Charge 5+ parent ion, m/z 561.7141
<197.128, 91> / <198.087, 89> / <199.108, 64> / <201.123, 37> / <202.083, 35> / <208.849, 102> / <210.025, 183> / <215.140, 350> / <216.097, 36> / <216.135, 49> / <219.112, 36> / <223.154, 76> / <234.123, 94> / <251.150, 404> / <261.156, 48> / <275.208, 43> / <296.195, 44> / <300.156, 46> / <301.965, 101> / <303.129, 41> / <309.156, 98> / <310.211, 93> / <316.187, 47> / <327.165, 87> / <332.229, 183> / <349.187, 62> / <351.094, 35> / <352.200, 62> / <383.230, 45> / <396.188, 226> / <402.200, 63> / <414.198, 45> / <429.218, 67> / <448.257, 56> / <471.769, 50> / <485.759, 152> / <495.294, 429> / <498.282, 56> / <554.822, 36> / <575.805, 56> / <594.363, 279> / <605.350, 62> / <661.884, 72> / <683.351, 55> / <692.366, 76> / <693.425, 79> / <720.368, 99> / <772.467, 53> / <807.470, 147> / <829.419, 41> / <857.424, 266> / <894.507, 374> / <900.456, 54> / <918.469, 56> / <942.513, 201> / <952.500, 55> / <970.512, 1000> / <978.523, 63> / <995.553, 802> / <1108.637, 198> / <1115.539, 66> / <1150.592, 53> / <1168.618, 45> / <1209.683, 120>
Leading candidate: LHTYRDAIPTQSVLTITSNVVYGKK, near certain, 99%
PTMs: none | Share of listed intensity explained: 81% | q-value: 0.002 | Neutral mass: 2803.534 Da
Peak labels:
  197.128 int(LT-H2O)
  198.087 int(QS-H2O)
  199.108 int(PT)
  202.083 int(SN)
  215.140 int(LT)
  216.097 int(QS)
  223.154 a2
  251.150 b2
  275.208 y2
  300.156 int(DAI)
  303.129 int(TSN)
  309.156 int(PTQ-H2O)
  316.187 int(TIT)
  327.165 int(PTQ)
  332.229 y3
  349.187 int(YGK)
  352.200 b3
  383.230 int(AIPT)
  402.200 int(TSNV)
  414.198 int(PTQS)
  429.218 b7 2+
  448.257 int(VYGK)
  485.759 b8 2+
  495.294 y4
  498.282 y9 2+
  554.822 y10 2+
  575.805 b10-H2O 2+
  594.363 y5
  605.350 y11 2+
  661.884 y12 2+
  683.351 b12-H2O 2+
  693.425 y6
  807.470 y7
  857.424 b7
  894.507 y8
  942.513 a8
  952.500 b8-H2O
  970.512 b8
  978.523 y9-NH3
  995.553 y9
  1108.637 y10
  1150.592 b10-H2O
  1168.618 b10
  1209.683 y11

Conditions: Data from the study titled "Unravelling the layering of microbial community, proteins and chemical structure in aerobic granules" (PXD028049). The protease here was trypsin. Recorded on Q Exactive HF.